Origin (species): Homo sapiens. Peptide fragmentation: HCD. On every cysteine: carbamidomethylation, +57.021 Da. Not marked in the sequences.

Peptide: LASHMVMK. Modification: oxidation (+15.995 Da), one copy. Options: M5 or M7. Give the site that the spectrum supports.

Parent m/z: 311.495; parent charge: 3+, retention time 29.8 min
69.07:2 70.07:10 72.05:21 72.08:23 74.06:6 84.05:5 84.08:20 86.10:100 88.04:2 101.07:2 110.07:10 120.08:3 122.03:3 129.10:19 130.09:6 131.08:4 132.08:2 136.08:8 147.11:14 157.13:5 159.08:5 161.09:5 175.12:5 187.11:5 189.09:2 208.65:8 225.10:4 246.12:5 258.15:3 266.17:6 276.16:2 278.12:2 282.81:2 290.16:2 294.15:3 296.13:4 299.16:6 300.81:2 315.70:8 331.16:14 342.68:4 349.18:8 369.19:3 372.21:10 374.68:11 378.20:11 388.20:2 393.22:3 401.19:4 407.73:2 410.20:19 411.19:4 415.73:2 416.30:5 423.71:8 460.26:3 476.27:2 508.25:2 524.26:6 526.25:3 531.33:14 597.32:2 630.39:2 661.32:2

M7 is the modified position, so the peptide reads LASHMVM(ox)K. It is M7, and not M5, that fits y(2) at 294.15 and y(3) at 393.22.

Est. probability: 0.98
What each peak is: 147.11 (y(1) +K), 74.06 (y(1) 2+), 294.15 (y(2) +M(ox)), 393.22 (y(3) +V), 524.26 (y(4) +M), 661.32 (y(5) +H), 331.16 (y(5) 2+), 374.68 (y(6) 2+ +S), 410.20 (y(7) 2+ +A), 129.10 (y(1)-H2O), 130.09 (y(1)-NH3), 460.26 (y(4)-CH4SO), 597.32 (y(5)-CH4SO), 299.16 (y(5)-CH4SO 2+), 342.68 (y(6)-CH4SO 2+), 378.20 (y(7)-CH4SO 2+), 401.19 (y(7)-H2O 2+), 157.13 (a(2)), 131.08 (int. AS-CO), 159.08 (int. AS), 225.10 (int. SH), 278.12 (int. ASH-H2O), 296.13 (int. ASH), 72.08 (imm. V), 84.08 (imm. K-NH3), 86.10 (imm. L/I), 110.07 (imm. H)